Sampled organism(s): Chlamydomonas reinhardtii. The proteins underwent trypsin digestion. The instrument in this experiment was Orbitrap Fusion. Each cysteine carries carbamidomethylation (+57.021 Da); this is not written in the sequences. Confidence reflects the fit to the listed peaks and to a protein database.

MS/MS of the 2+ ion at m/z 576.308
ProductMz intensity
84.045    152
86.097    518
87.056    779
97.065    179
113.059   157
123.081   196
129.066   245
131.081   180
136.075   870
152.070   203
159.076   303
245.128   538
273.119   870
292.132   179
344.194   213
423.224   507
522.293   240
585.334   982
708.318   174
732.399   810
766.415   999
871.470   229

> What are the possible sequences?
TGNLPFVFEK - near certain

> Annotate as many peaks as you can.
Imm-E-H2O at 84.045 | Imm-L/I at 86.097 | Imm-N at 87.056 | a2 at 131.081 | b2 at 159.076 | a3 at 245.128 | b3 at 273.119 | y3 at 423.224 | y4 at 522.293 | y6 at 766.415